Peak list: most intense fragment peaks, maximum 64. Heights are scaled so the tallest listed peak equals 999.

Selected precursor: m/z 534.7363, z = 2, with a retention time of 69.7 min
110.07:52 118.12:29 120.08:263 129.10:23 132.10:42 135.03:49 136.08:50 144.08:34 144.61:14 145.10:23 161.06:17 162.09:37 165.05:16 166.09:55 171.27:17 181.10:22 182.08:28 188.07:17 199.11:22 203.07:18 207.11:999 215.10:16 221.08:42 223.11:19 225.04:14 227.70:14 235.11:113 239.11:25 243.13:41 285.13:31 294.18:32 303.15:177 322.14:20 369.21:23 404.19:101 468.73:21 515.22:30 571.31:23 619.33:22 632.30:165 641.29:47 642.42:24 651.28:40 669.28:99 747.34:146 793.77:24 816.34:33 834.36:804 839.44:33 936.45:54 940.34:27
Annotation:
207.11,a2
834.36,y7
120.08,immonium F
303.15,y2
632.30,y5
747.34,y6
235.11,b2
404.19,y3
166.09,y1
110.07,immonium H
285.13,y2-H2O
515.22,y4-H2O
239.11,TH internal
322.14,b3
203.07,SD internal
215.10,DV internal
Ranked matches:
1. SFSDVETHF - 0.99
Modified residues: none
Elemental formula: C48H65N11O17
Theoretical neutral mass: 1067.4560 Da
Explained intensity: 74%
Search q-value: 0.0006
From protein: Zinc finger protein 280D (ZNF280D, Q6N043)
Residues: 429-437
Taxon: Homo sapiens
Neutral mass: 1067.458 Da

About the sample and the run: The sample originates from Homo sapiens. Experimental condition: material: primary tumor tissue (sigmoid colon); clinical group: colon adenocarcinoma; extract: HLA class I peptides (W6/32 immunoprecipitation). There was no protease digestion in this experiment. The instrument was Orbitrap Ascend.